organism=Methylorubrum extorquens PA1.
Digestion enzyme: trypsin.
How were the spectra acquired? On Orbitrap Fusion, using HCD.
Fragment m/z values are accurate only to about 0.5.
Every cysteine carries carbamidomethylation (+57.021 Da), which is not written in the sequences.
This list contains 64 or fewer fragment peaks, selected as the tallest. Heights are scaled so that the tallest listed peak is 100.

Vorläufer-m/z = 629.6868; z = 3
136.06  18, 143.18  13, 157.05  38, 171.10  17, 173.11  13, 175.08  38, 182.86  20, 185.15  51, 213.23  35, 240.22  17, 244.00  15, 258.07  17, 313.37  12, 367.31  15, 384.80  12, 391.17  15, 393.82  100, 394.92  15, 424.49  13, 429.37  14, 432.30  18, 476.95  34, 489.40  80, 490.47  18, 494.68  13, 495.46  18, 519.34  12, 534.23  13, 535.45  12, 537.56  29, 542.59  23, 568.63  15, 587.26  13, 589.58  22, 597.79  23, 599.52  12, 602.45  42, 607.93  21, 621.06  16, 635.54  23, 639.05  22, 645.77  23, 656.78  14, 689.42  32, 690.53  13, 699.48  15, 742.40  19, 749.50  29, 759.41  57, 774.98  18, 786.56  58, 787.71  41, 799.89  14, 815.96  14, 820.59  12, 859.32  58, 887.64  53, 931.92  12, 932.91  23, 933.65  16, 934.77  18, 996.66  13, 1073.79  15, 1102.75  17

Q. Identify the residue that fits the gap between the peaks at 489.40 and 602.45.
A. Between the peaks lies a gap of 113.05, matching leucine or isoleucine (L/I), for which the residue mass is 113.08.

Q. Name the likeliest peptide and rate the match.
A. IGSLGFRGEALPSIGAVSR - 99%

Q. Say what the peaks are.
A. 143.18 is a(2)+ | 171.10 is b(2)+ | 175.08 is y(1)+ | 240.22 is b(3)-H2O+ | 393.82 is y(8)++ | 432.30 is y(4)+ | 489.40 is y(5)+ | 490.47 is y(5)+ M+1 | 602.45 is y(6)+ | 689.42 is y(7)+ | 690.53 is y(7)+ M+1 | 759.41 is y(15)++ | 786.56 is y(8)+ | 859.32 is y(17)++ | 887.64 is y(18)++

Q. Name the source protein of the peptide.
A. DNA mismatch repair protein MutL (mutL, A0A2N9AKA0), residues 125 to 143.

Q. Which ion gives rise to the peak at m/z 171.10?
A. Assignment for m/z 171.10: b(2)+, i.e. the first 2 residues (IG), charge 1+.